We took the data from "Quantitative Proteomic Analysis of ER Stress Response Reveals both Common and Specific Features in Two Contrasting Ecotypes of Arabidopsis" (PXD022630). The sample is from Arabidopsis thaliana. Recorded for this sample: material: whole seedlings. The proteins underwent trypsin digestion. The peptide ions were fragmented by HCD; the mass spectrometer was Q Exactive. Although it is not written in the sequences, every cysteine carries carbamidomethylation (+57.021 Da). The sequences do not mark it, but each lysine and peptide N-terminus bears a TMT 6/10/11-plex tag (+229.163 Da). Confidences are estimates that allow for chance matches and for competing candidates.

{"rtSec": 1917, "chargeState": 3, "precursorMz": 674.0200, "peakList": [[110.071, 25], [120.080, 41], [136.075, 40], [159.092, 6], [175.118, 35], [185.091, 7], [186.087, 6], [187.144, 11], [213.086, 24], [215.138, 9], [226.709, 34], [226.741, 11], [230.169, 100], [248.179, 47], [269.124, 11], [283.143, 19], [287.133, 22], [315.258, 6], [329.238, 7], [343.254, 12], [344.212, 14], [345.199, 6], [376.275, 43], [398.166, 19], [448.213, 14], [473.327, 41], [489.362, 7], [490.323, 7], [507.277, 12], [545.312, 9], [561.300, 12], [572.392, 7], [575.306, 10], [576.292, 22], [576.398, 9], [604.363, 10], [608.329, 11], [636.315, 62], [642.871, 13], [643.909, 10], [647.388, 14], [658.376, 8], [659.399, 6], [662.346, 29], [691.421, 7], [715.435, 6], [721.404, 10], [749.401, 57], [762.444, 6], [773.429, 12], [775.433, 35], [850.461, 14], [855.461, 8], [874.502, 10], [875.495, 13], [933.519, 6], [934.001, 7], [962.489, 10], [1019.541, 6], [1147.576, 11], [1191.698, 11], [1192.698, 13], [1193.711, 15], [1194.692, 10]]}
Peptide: NYELPDGQVITIGSER, probability 99%
PTMs: only the fixed ones
Mass error: -4.7 ppm
Intensity explained: 42%
Bonds covered: 10 of 15
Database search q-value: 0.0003
Measured neutral mass: 2019.038 Da
Residues whose order the peaks leave open: P5-Q8, G13-E15
Labelled peaks: y1 175.118; y4 448.213; y5 561.300; y6 662.346; y7 775.433; y8 874.502; b1 344.212; b2 507.277; b3 636.315; b4 749.401; y2-NH3 287.133; a3 608.329; a4 721.404; int. PDGQ 398.166; imm Y 136.075; whole tag 230.169